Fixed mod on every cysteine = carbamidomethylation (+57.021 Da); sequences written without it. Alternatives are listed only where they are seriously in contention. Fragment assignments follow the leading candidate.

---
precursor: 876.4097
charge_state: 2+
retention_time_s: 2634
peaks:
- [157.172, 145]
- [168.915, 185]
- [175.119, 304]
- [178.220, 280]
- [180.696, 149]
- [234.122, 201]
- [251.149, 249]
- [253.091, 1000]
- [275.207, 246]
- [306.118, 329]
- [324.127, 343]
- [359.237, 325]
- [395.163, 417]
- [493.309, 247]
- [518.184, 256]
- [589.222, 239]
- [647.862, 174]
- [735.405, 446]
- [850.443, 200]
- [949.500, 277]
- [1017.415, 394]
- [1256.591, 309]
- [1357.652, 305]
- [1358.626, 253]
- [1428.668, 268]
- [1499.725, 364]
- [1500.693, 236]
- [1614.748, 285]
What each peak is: 253.091 (b2), 275.207 (y2), 306.118 (b3-H2O), 324.127 (b3), 395.163 (b4), 493.309 (y4), 735.405 (y7), 850.443 (y8), 949.500 (y9), 1017.415 (b9), 1256.591 (y11), 1357.652 (y12), 1428.668 (y13), 1499.725 (y14), 1614.748 (y15)
Possible identities:
#1 HDAATCFVDAGNAFKK | almost certain
Modified residues: only the fixed ones
Molecular formula: C76H114N22O24S
Precursor mass error: -2.8 ppm
Bond coverage: 10 of 15
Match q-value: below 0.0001
Protein: Alpha-soluble NSF attachment protein (NAPA, P54920)
Protein positions: 79-94
Order taken from the database: C6-F7, A10-N12, A13-F14

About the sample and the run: The sample was prepared from Homo sapiens. Sample conditions: material: retinal pigment epithelium, organelle-enriched fraction; clinical group: no AMD (Minnesota Grading System stage 1). Proteolysis: trypsin. For these measurements the instrument was Orbitrap Fusion Lumos.